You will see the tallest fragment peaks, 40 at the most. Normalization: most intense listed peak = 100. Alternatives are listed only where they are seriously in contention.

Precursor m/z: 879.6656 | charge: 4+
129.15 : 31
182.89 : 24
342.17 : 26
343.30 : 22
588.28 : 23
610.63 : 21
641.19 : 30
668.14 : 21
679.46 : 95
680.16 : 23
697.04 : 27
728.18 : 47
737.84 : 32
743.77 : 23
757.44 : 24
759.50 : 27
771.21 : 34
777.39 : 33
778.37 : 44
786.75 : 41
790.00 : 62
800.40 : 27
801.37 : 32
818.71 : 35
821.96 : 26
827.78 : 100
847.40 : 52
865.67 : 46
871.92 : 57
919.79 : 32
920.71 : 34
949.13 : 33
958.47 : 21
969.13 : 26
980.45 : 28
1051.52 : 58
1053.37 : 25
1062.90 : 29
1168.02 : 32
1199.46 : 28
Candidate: TPGHPEYHFTTGVETTTGPLGQGVAN(+0.98)SVGMAMGGR - 90%
Mods: deamidation on N26
Elemental formula: C150H231N43O51S2
Precursor error: +2.5 ppm
Intensity explained: 29%
Cleavages seen: 8 of 34
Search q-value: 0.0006
Protein match: Transketolase (tkt, A0AAX3WE77)
Location: 118-152
Precursor neutral mass: 3514.633 Da
Assigned peaks:
129.15 : 31 ?
182.89 : 24 ?
342.17 : 26 ?
343.30 : 22 ?
588.28 : 23 ?
610.63 : 21 ?
641.19 : 30 ?
668.14 : 21 ?
679.46 : 95 y7
680.16 : 23 ?
697.04 : 27 y15^2
728.18 : 47 b21^3
737.84 : 32 ?
743.77 : 23 ?
757.44 : 24 ?
759.50 : 27 ?
771.21 : 34 ?
777.39 : 33 b14^2
778.37 : 44 y8
786.75 : 41 ?
790.00 : 62 ?
800.40 : 27 ?
801.37 : 32 ?
818.71 : 35 ?
821.96 : 26 ?
827.78 : 100 ?
847.40 : 52 ?
865.67 : 46 y9
871.92 : 57 ?
919.79 : 32 ?
920.71 : 34 ?
949.13 : 33 ?
958.47 : 21 ?
969.13 : 26 ?
980.45 : 28 y10
1051.52 : 58 y11
1053.37 : 25 ?
1062.90 : 29 b20^2
1168.02 : 32 ?
1199.46 : 28 ?

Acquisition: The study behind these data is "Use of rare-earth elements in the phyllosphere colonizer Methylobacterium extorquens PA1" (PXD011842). The sample is from Methylorubrum extorquens PA1. Sample conditions: strain: PA1; material: bacterial cells. The protease here was trypsin. Fragmentation by HCD; spectra measured on Orbitrap Fusion. The fragment scans are low resolution (about ±0.5 m/z).